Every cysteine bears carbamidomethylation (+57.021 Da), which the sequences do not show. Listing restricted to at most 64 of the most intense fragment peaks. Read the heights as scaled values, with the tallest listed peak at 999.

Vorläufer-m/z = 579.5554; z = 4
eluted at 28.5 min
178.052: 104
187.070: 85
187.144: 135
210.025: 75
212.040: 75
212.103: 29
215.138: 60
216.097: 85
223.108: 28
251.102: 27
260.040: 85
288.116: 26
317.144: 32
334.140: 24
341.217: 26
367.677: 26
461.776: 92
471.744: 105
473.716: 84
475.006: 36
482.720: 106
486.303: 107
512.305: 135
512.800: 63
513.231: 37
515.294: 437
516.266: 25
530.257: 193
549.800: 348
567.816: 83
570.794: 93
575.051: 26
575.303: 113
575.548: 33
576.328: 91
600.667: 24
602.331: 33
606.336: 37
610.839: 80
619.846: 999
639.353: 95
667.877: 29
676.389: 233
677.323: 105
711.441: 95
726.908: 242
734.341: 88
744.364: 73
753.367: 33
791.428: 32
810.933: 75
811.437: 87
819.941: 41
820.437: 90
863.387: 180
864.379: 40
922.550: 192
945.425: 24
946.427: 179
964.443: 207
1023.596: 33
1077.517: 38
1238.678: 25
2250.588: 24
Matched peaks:
- y4+, 486.30
- y6+ +PK, 711.44
- y8+ +PN, 922.55
- y8++, 461.78
- y9+ +T, 1023.60
- y9++, 512.31
- y10++ +Q, 576.33
- y11+ +S, 1238.68
- y11++, 619.85
- y12++ +I, 676.39
- y13++ +T, 726.91
- y14++ +E, 791.43
- y15++ +G, 819.94
- b5+, 530.26
- b6+ +F, 677.32
- b7+ +G, 734.34
- b7++, 367.68
- b8+ +E, 863.39
- b9+ +T, 964.44
- b9++, 482.72
- b10+ +I, 1077.52
- y10-NH3++, 567.82
- y11-H2O++, 610.84
- y12-NH3++, 667.88
- y15-H2O++, 810.93
- y15-NH3++, 811.44
- b5-NH3+, 513.23
- b9-H2O+, 946.43
- b9-H2O++, 473.72
- parent-H2O++++, 575.05
- parent-NH3++++, 575.30
- EG internal, 187.07
- TI-CO internal, 187.14
- PN internal, 212.10
- TI internal, 215.14
- SQ internal, 216.10
- GET internal, 288.12
- SQT internal, 317.14
- FGE internal, 334.14
Candidate: KEGSQFGETISQTPNPKPNKK
Confidence: 0.99
Chemical formula: C100H163N29O34
Monoisotopic mass: 2314.1917 Da
Cleavages seen: 11 of 20
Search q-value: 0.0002
Protein: Zinc finger protein 709 (ZNF709, Q8N972)
Residues: 74-94
Taxon: Homo sapiens
Neutral mass: 2314.192 Da
Stretches of unproven order: K1-Q5, P14-N15, P16-K17, P18-K21

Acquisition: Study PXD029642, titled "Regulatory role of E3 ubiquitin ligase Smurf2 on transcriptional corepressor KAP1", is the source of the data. The sample was taken from Homo sapiens. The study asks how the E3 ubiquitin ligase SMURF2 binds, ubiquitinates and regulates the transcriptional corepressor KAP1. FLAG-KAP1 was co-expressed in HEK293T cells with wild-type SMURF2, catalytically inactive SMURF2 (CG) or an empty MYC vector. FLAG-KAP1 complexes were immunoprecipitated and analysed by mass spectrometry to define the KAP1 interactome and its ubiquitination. The digest was prepared with trypsin. Note that the data were acquired on Q Exactive with HCD fragmentation.